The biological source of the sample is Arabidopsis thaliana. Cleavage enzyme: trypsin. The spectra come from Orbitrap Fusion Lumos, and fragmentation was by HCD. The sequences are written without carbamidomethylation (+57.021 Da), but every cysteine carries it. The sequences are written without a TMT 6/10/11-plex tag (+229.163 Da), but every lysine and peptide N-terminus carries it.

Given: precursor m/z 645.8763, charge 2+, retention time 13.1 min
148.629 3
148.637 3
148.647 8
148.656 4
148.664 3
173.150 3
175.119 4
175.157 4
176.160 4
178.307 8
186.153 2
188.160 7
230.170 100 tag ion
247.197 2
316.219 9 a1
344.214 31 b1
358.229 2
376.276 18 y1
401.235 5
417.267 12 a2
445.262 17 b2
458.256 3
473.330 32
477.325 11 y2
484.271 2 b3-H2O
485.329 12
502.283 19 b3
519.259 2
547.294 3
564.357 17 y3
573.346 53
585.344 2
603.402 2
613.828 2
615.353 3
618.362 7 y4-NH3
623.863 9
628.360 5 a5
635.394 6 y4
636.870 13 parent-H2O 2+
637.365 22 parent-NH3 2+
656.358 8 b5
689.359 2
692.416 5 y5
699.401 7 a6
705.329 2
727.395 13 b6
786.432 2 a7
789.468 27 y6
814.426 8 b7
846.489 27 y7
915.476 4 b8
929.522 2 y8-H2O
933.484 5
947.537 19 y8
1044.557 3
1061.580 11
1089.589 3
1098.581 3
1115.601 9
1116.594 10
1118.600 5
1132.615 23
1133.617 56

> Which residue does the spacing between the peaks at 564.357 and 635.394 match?
Subtraction gives 71.037, which matches the residue mass of alanine (A) (71.037).

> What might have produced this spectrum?
NTGPGASTK, probability 0.99

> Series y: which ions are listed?
y1, y2, y3, y4, y5, y6, y7 and y8.

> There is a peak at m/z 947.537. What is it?
The peak at m/z 947.537 is assigned to y8, which represents the last 8 residues (TGPGASTK), charge 1+.

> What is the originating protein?
Putative pectinesterase/pectinesterase inhibitor 24 (PME24, Q9SG77), residues 511 to 519; number of other genes with the same peptide: 2.

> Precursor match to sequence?
Expected m/z 645.8745; deviation +2.7 ppm.